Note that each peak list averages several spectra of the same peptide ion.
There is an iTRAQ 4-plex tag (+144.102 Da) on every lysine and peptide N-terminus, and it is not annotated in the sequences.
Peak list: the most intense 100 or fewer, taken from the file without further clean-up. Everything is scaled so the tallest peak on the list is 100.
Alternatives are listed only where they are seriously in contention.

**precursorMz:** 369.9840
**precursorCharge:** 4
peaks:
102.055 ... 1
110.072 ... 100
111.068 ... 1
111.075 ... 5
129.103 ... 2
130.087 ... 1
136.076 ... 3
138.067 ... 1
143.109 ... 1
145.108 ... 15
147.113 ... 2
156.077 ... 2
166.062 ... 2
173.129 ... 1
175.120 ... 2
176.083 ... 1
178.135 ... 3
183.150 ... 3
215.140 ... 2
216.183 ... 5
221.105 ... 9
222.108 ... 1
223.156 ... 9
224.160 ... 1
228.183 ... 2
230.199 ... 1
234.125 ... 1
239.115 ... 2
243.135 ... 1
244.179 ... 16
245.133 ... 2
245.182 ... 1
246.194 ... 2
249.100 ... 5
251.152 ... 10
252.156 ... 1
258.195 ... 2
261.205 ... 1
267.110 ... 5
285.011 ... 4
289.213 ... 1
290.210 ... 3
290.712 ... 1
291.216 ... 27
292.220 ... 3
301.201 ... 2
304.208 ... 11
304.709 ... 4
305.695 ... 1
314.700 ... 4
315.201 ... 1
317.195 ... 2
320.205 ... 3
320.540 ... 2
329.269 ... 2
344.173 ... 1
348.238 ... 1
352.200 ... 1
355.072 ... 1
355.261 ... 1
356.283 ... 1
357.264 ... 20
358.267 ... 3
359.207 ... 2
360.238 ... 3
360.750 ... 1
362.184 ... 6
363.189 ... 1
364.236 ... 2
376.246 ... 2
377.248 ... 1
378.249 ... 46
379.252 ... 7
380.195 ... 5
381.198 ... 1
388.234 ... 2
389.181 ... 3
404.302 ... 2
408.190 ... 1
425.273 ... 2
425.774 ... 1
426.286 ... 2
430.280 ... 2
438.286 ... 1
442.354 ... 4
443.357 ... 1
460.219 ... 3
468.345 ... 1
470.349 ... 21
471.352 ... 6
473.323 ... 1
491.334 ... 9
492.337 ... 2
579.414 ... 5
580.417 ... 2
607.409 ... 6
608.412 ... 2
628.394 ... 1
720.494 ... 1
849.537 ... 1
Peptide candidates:
1) VILHLEHLSK	0.99
Mods: only the fixed ones | Chemical formula: C63[13C]6H117N17[15N]2O16 | Stretches of unproven order: none
Fragment matches:
* 102.06 = imm. E
* 110.07 = imm. H
* 111.08 = imm. H+i
* 145.11 = whole tag
* 215.14 = LE-CO internal
* 216.18 = a(1)
* 223.16 = LH-CO internal
* 224.16 = LH-CO internal+i
* 239.12 = EH-CO internal
* 243.14 = LE internal
* 244.18 = b(1)
* 245.18 = b(1)+i
* 249.10 = EH-H2O internal
* 251.15 = LH internal
* 252.16 = LH internal+i
* 267.11 = EH internal
* 291.22 = y(1)
* 292.22 = y(1)+i
* 304.21 = b(4)²⁺
* 304.71 = b(4)²⁺+i
* 305.70 = y(4)-H2O²⁺
* 314.70 = y(4)²⁺
* 315.20 = y(4)²⁺+i
* 329.27 = a(2)
* 357.26 = b(2)
* 358.27 = b(2)+i
* 360.24 = y(2)-H2O
* 360.75 = b(5)²⁺
* 362.18 = HLE-H2O internal
* 363.19 = HLE-H2O internal+i
* 364.24 = ILH internal
* 378.25 = y(2)
* 379.25 = y(2)+i
* 380.20 = HLE internal
* 381.20 = HLE internal+i
* 425.27 = b(6)²⁺
* 425.77 = b(6)²⁺+i
* 442.35 = a(3)
* 443.36 = a(3)+i
* 470.35 = b(3)
* 471.35 = b(3)+i
* 473.32 = y(3)-H2O
* 491.33 = y(3)
* 492.34 = y(3)+i
* 579.41 = a(4)
* 580.42 = a(4)+i
* 607.41 = b(4)
* 608.41 = b(4)+i
* 628.39 = y(4)
* 720.49 = b(5)
* 849.54 = b(6)

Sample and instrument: Sample origin: Plasmodium falciparum. Precursor fragmentation: HCD.